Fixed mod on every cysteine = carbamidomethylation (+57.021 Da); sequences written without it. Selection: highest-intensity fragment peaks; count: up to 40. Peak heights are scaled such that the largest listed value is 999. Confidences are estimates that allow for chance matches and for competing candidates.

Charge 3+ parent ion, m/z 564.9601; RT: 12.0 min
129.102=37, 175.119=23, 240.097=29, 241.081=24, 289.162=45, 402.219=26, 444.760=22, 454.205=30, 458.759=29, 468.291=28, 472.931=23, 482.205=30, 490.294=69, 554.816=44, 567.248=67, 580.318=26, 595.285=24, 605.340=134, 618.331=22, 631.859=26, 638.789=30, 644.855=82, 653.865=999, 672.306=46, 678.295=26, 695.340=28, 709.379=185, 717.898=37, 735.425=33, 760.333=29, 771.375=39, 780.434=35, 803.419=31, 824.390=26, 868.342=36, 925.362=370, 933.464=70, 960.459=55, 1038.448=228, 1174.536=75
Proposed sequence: [+42.0106]-SEQPTEQVQRPVPR [secure]
Mods: acetylation on the N-terminus
Formula: C71H117N23O25
Precursor error: -0.4 ppm
Intensity explained: 52%
Bonds covered: 7 of 13
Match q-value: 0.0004
Stretches of unproven order: S1-E2, Q7-R10, P11-P13
Peaks accounted for: {"175.119": "y1+", "241.081": "b2-H2O+", "468.291": "y4+", "490.294": "y8++", "554.816": "y9++", "605.340": "y10++", "644.855": "y11-H2O++", "653.865": "y11++", "709.379": "y12-NH3++", "717.898": "y12++", "735.425": "y6-NH3+"}

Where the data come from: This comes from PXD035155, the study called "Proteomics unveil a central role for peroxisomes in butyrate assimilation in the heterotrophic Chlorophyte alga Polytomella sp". Sample: Polytomella sp. SAG 198.80. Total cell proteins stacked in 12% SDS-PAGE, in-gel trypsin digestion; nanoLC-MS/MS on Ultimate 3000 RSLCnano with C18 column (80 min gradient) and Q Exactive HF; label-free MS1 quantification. Conditions of this sample: strain: SAG 198.80; material: cells; medium: HBP medium with butyrate (1 gC/L); time: exponential growth phase. Protease used: trypsin. The instrument was Q Exactive HF.